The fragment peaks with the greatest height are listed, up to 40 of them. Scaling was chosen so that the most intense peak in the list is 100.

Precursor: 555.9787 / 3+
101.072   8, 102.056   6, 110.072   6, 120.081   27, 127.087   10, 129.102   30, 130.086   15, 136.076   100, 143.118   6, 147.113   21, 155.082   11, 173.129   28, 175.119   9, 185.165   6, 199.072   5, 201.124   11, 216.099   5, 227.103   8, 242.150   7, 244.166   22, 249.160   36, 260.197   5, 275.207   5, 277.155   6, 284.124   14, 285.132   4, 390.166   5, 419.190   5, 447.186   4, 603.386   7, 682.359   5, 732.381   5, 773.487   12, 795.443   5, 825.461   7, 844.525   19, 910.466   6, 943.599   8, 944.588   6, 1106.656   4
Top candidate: YLGPQ[+0.9840]YVAGITNLKK - 0.95
Mods: deamidation on Q5
Formula: C78H124N18O22
Monoisotopic mass: 1664.9138 Da
Intensity explained: 64%
Protein match: Lactotransferrin (LTF, P02788)
Protein positions: 681-695
Protein's organism: Homo sapiens
Residues whose order the peaks leave open: Y1-L2, G3-Q5, G9-I10, T11-L13
Peak identities:
101.072   8 [?], 102.056   6 [?], 110.072   6 [?], 120.081   27 [?], 127.087   10 [internal GP-CO], 129.102   30 [y1-H2O], 130.086   15 [y1-NH3], 136.076   100 [immonium Y], 143.118   6 [?], 147.113   21 [y1], 155.082   11 [internal GP], 173.129   28 [?], 175.119   9 [?], 185.165   6 [?], 199.072   5 [?], 201.124   11 [?], 216.099   5 [internal TN], 227.103   8 [internal PQ[+0.9840]], 242.150   7 [internal AGI], 244.166   22 [?], 249.160   36 [a2], 260.197   5 [?], 275.207   5 [y2], 277.155   6 [b2], 284.124   14 [internal GPQ[+0.9840]], 285.132   4 [?], 390.166   5 [internal PQ[+0.9840]Y], 419.190   5 [?], 447.186   4 [internal GPQ[+0.9840]Y], 603.386   7 [y5], 682.359   5 [?], 732.381   5 [?], 773.487   12 [y7], 795.443   5 [?], 825.461   7 [?], 844.525   19 [y8], 910.466   6 [?], 943.599   8 [y9], 944.588   6 [?], 1106.656   4 [y10]

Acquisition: The sample comes from Homo sapiens. Digestion of the proteins employed trypsin. Fragmentation method: HCD.